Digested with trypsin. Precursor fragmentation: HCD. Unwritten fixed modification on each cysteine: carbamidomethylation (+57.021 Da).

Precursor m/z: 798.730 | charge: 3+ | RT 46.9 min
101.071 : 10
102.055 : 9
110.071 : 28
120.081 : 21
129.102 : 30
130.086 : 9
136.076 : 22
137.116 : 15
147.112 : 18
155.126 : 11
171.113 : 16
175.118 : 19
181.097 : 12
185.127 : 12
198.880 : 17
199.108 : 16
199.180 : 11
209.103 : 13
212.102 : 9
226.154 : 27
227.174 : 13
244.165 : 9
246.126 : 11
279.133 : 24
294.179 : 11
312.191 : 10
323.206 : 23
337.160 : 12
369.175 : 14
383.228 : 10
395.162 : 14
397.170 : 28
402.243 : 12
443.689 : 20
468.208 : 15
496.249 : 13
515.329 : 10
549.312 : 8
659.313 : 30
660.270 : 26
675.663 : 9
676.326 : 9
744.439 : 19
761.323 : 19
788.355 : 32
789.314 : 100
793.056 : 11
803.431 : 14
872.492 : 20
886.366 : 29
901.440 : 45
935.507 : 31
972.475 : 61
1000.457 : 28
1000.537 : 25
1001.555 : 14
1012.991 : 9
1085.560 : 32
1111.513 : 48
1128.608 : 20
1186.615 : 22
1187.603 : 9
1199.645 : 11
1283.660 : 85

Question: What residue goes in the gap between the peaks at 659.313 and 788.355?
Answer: Here the gap is 129.042, a match for glutamate (E) with its residue mass of 129.043.

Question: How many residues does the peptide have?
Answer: Residues: 20.

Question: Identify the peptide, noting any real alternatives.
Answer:
1) CLDRDEPPKPTLALEYTYGR - confident, 99%

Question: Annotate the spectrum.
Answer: 789.31 = b6, 1283.66 = y11, 972.48 = y8, 1111.51 = b9, 901.44 = y7, 788.36 = y6, 1085.56 = y9, 659.31 = y5, 886.37 = b7, 226.15 = int PK, 660.27 = b5, 323.21 = int PPK, 1186.62 = y10, 136.08 = immonium Y, 443.69 = b7²⁺, 761.32 = a6, 175.12 = y1, 171.11 = int PT-CO, 199.11 = int PT, 803.43 = y14²⁺, 395.16 = b6²⁺, 496.25 = y4, 181.10 = int PT-H2O, 185.13 = int LA, 294.18 = int PTL-H2O, 246.13 = a2, 793.06 = precursor-NH3³⁺, 383.23 = int PTLA, 312.19 = int PTL, 102.06 = immonium E

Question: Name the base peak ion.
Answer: Ion b6 is the peak at m/z 789.314: the first 6 residues (CLDRDE), charge 1+.

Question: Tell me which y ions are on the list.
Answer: y1, y4, y5, y6, y7, y8, y9, y10, y11 and y14.

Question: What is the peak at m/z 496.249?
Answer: Identity of m/z 496.249: y4 - the last 4 residues (TYGR), charge 1+.